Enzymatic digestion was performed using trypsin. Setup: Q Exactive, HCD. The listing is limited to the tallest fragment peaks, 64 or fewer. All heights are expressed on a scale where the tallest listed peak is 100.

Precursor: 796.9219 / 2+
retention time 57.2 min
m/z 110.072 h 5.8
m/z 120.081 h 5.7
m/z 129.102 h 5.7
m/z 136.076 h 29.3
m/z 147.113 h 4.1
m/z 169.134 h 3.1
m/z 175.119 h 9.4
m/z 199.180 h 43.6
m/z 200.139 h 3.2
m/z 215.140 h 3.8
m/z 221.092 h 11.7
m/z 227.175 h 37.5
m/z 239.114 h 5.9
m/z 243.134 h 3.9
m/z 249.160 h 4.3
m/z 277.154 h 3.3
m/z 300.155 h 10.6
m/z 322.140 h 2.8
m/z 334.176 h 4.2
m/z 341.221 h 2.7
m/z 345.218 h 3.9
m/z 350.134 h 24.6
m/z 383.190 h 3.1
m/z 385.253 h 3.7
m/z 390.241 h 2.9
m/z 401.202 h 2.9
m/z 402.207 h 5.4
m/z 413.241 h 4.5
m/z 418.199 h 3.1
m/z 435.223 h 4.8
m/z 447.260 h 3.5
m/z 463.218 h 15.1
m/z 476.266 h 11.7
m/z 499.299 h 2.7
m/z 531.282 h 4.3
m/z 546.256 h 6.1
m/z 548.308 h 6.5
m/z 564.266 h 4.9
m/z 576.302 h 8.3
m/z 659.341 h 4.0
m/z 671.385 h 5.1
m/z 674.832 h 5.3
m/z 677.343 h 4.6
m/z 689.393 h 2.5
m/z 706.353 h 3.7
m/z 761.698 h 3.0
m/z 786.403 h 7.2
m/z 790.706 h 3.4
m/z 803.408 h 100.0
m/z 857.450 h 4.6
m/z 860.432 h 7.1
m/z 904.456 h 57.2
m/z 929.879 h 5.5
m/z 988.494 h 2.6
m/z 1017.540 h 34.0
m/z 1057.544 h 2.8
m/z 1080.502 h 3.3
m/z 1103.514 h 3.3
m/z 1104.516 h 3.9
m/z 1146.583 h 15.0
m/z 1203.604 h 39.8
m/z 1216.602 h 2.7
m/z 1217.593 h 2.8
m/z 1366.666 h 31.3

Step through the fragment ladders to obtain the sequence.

The precursor m/z of 796.9219 at charge 2+ translates to a neutral mass of 1591.829 Da.

Start at 19.018 (water plus a proton) and follow the y series from the C-terminus:
y1 175.119: +156.101 = R
y 476.266: +301.147 = a gap, left open
y 706.353: +230.087 = a gap (could be E + T, in either order)
y 803.408: +97.055 = P
y 904.456: +101.048 = T
y 1017.540: +113.084 = L/I
y 1146.583: +129.043 = E
y 1203.604: +57.021 = G
y 1366.666: +163.062 = Y
How far from the last y ion to MH+? 226.17 = a mass that would fit L/I + L/I

b series, N-terminal residue first, counted from a proton (1.007):
b2 227.175: +226.168 = a mass that would fit L/I + L/I
b3 390.241: +163.066 = Y
b4 447.260: +57.019 = G
b5 576.302: +129.042 = E
b6 689.393: +113.091 = L/I

These steps get as far as (226.168 Da)YGELTP(230.087 Da)(301.147 Da)R, leaving the gaps open. L = Leu or Ile.

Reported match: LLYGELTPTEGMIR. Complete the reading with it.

LL accounts for the 226.168 gap (calc. 226.168).
TE accounts for the 230.087 gap (calc. 230.090).
GMI accounts for the 301.147 gap (calc. 301.146).
The whole peptide comes to 1591.828 Da, against 1591.829 measured.

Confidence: almost certain, 99%
Peak identities: 175.119 y1; 476.266 y4; 706.353 y6; 803.408 y7; 402.207 y7++; 904.456 y8; 1017.540 y9; 1146.583 y10; 1203.604 y11; 1366.666 y12; 227.175 b2; 390.241 b3; 447.260 b4; 576.302 b5; 689.393 b6; 674.832 y12-H2O++; 199.180 a2; 548.308 a5; 215.140 int. LT; 221.092 int. YG; 243.134 int. EL; 249.160 int. LY-CO; 277.154 int. LY; 300.155 int. GEL; 334.176 int. LYG; 350.134 int. YGE; 401.202 int. GELT; 413.241 int. LTPT; 463.218 int. LYGE; 136.076 Y immonium